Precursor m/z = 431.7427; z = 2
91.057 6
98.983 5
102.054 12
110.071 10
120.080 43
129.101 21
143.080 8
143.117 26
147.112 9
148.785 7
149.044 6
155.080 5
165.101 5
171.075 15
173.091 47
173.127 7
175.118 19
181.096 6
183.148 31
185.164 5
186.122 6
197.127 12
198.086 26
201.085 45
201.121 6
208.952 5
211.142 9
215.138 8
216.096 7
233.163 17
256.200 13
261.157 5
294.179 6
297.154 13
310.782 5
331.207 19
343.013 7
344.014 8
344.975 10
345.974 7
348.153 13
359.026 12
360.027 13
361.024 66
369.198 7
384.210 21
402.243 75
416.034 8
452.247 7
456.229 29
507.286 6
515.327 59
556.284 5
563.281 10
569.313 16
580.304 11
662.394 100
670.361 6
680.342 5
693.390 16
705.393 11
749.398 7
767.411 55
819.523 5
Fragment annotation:
662.394 → y6
402.243 → y4
515.327 → y5
173.091 → a2
201.085 → b2
120.080 → immonium F
175.118 → y1
331.207 → y3
348.153 → b3
102.054 → immonium E
Proposed peptides:
1) AEFLAGVR: very strong, 98%
Molecular formula: C39H63N11O11 | Theoretical neutral mass: 861.4709 Da | Mass error: -0.0 ppm | Matched intensity: 40% | Bonds covered: 5 of 7 | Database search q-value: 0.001 | Neutral mass: 861.471 Da

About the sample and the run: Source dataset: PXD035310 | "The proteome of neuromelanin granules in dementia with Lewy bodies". Sampled organism(s): Homo sapiens. Exploratory study of the proteome of neuromelanin granules and the surrounding substantia nigra tissue, isolated by laser microdissection from post-mortem brains of dementia with Lewy bodies cases and healthy controls. Global label-free data-dependent proteomics was validated by targeted parallel reaction monitoring. The sample was digested using trypsin. Measured on Orbitrap Fusion Lumos (HCD).